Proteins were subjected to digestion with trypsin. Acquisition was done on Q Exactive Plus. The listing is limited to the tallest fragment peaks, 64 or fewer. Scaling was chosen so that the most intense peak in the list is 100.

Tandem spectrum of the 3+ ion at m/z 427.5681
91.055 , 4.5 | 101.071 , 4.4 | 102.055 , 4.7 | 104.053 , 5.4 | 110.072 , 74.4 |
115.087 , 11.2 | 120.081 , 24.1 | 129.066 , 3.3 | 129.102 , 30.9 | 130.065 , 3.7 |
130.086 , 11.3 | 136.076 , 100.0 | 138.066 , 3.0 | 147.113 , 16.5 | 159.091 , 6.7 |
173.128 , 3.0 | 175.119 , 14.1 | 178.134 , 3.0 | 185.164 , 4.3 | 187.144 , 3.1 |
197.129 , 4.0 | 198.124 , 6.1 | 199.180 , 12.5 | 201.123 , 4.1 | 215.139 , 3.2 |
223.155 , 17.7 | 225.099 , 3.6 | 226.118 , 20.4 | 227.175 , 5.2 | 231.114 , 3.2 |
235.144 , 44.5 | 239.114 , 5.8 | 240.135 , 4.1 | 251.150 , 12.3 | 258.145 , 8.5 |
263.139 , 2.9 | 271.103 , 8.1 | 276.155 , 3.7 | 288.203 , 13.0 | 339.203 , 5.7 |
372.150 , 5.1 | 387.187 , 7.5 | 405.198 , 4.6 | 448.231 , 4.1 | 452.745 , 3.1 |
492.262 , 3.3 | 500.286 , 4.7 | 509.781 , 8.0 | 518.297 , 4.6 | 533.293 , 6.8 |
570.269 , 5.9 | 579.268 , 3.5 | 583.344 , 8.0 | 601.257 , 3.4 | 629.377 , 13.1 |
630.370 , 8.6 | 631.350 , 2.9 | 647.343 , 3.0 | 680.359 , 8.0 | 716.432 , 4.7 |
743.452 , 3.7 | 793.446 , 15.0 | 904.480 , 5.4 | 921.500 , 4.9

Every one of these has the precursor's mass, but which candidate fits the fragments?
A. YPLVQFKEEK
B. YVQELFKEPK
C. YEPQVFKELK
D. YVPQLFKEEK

Answer: D (YVPQLFKEEK). Series b and y, matched ions: 5 for A, 3 for B, 1 for C and 9 for D.

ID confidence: firm, 99%
Matched peaks: 101.071 [imm Q]; 102.055 [imm E]; 120.081 [imm F]; 129.102 [y1-H2O+]; 130.086 [y1-NH3+]; 136.076 [imm Y]; 147.113 [y1+]; 197.129 [int VP]; 198.124 [int PQ-CO]; 226.118 [int PQ]; 235.144 [a2+]; 258.145 [y2-H2O+]; 263.139 [b2+]; 276.155 [y2+]; 339.203 [int PQL]; 387.187 [y3-H2O+]; 405.198 [y3+]; 452.745 [y7-NH3++]; 509.781 [y8++]; 518.297 [int LFKE]; 533.293 [y4+]; 680.359 [y5+]; 793.446 [y6+]; 904.480 [y7-NH3+]; 921.500 [y7+]